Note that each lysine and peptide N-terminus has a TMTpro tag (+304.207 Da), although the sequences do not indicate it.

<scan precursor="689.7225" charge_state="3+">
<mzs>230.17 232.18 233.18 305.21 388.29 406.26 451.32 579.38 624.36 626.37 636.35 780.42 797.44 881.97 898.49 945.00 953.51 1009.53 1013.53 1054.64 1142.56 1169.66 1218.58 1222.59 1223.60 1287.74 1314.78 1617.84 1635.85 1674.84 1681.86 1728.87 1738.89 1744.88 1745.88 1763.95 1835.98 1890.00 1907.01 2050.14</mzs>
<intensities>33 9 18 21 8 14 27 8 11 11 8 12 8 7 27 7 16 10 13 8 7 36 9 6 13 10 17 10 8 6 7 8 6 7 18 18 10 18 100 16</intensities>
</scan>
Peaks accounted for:
m/z 305.21: tag ion
m/z 406.26: b1
m/z 451.32: y1
m/z 579.38: y2
m/z 780.42: y3-NH3
m/z 797.44: y3
m/z 898.49: y4
m/z 1013.53: y5
m/z 1054.64: b4
m/z 1142.56: y6
m/z 1169.66: b5
What it could be:
1. TSKEDTW[Dioxidation]QK (prob. 90%)
Modifications: dioxidation on W7
Elemental formula: C72[13C]21H150N16[15N]6O29
Theoretical neutral mass: 2066.1466 Da
Precursor mass error: -0.4 ppm
Matched intensity: 30%
Source protein: Chymase (Cma1, P21844)
Organism: Mus musculus
Residues whose order the peaks leave open: S2-K3

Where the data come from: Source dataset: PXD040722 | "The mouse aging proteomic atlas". Sampled organism(s): Mus musculus. Proteolysis was carried out with trypsin. Note that the instrument was Orbitrap Fusion Lumos.